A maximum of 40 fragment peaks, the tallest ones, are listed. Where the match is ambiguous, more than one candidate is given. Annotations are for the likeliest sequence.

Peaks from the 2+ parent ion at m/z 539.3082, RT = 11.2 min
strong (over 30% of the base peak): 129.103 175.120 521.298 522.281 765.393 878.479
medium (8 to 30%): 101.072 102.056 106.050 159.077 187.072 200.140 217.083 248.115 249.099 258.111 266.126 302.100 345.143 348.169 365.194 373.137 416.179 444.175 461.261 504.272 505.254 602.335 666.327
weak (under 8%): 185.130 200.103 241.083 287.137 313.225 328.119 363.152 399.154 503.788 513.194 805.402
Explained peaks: {"175.120": "y1", "602.335": "y5", "765.393": "y6", "878.479": "y7", "503.788": "y8^2", "200.140": "b2", "313.225": "b3", "101.072": "Imm-Q", "102.056": "Imm-E"}
Hits:
1) AKIYEQIGR: confident, 99%
Mods: none; Chemical formula: C48H80N14O14; Cleavages seen: 5 of 8; Source protein: serine-type D-Ala-D-Ala carboxypeptidase (DEACI_2545, A0A8S0XY66); Protein positions: 366-374; Residues the ladder does not order: E5-G8
Likely also present: ADDAALSAQES (2+, m/z 539.24): y1 106.050, b2 187.072, b3 302.100, y3 363.152, b4 373.137, b5 444.175

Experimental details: The material is from Acididesulfobacillus acetoxydans. Recorded for this sample: strain: DSM 29876; material: cells; medium: anoxic basal medium with glycerol and yeast extract; time: mid-exponential phase; treatment: nitrate as electron acceptor (20 mM nitrate). Proteins were cut into peptides with trypsin. These are HCD spectra acquired on Orbitrap Exploris 480.